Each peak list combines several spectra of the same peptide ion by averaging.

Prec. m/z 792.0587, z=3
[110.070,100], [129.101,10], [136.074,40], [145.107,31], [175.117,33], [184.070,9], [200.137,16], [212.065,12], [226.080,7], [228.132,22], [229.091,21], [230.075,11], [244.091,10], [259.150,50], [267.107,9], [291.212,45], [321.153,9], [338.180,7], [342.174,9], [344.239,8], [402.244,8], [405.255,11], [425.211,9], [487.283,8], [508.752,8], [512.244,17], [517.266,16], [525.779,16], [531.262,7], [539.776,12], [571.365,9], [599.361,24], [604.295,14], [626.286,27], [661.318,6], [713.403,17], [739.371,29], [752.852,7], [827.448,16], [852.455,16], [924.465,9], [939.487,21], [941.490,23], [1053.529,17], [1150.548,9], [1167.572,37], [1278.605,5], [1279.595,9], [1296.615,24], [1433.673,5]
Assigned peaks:
175.117 → y1 +R
338.180 → y2 +Y
425.211 → y3 +S
512.244 → y4 +S
626.286 → y5 +N
739.371 → y6 +L
852.455 → y7 +L
939.487 → y8 +S
1053.529 → y9 +N
1167.572 → y10 +N
1296.615 → y11 +E
1433.673 → y12 +H
259.150 → b1 +(itraq4)-N
599.361 → b4 +INL
713.403 → b5 +N
827.448 → b6 +N
941.490 → b7 +N
539.776 → b8++ +H
604.295 → b9++ +E
661.318 → b10++ +N
321.153 → y2-NH3
1150.548 → y10-NH3
1278.605 → y11-H2O
1279.595 → y11-NH3
924.465 → b7-NH3
531.262 → b8-NH3++
752.852 → b12-H2O++
344.239 → a2
571.365 → a4
200.137 → internal-IN-CO
226.080 → internal-EN-H2O
228.132 → internal-IN
229.091 → internal-NN
244.091 → internal-EN
267.107 → internal-HE
342.174 → internal-NLN
110.070 → H immonium
136.074 → Y immonium
145.107 → tag ion
Putative peptide: (itraq4)-NINLNNNHENNSLLNSSYR
How sure: 99%
Modified residues: an iTRAQ 4-plex tag on the N-terminus
Molecular formula: C95[13C]3H156N33[15N]O35
Calculated mass: 2373.1543 Da
Intensity explained: 83%
Backbone bonds with an ion: 16 of 18

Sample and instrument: The biological source of the sample is Plasmodium falciparum. Acquired with HCD fragmentation.